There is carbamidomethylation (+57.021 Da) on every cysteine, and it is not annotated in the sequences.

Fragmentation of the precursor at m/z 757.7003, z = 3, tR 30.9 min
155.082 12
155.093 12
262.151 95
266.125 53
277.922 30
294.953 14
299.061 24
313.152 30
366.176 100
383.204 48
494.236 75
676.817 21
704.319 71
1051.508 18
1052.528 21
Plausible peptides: {"DLHQPNTIPGM[+15.9949]PLHPETDSR": "90%"}
Elemental formula: C96H151N29O33S | Mass error: +1.8 ppm | Matched intensity: 76% | Bonds covered: 6 of 19 | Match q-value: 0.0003 | From protein: Mitogen-activated protein kinase kinase kinase 20 (MAP3K20, Q9NYL2) | Location: 736-755 | Organism: Homo sapiens | Observed mass: 2270.079 Da | Order taken from the database: D1-H3, P5-I8, P9-M11, P12-H14, P15-D18, S19-R20
Peak annotations: internal-PG (155.08); y2 (262.15); internal-HQ (266.13); internal-PNT (313.15); b3 (366.18); b4 (494.24); y12^2 (676.82); y6 (704.32); y9 (1051.51)

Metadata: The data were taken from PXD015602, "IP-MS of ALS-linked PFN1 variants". organism=Homo sapiens. For digestion, trypsin was used. The fragmentation method was HCD, and the measurements were made on Q Exactive.